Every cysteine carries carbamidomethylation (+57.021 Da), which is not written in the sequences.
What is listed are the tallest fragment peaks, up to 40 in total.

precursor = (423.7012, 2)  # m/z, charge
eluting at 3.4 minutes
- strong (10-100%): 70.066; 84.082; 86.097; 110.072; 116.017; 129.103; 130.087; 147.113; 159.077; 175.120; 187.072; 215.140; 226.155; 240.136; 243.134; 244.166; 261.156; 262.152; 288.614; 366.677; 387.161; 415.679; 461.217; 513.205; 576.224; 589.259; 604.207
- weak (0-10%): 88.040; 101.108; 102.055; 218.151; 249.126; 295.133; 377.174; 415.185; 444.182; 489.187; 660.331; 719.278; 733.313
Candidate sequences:
1. KEPDDSR, probability 0.98
Theoretical neutral mass: 845.3879 Da
Precursor mass error: -0.1 ppm
Backbone bonds with an ion: 4 of 6
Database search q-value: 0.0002
Source protein: Heterochromatin protein 1-binding protein 3 (HP1BP3, Q5SSJ5)
Residues: 426-432
Stretches of unproven order: K1-E2, P3-D4
Fragment annotation: 70.066 [Imm-P] | 84.082 [Imm-K-NH3] | 88.040 [Imm-D] | 101.108 [a1] | 102.055 [Imm-E] | 175.120 [y1] | 240.136 [b2-H2O] | 262.152 [y2] | 295.133 [y5++] | 377.174 [y3] | 415.185 [parent-NH3++] | 589.259 [y5]

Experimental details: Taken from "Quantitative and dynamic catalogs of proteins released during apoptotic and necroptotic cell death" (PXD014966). This one is from Homo sapiens. Sample conditions: time: 7 h; method: label-free. The digesting enzyme was trypsin. Ions fragmented via HCD.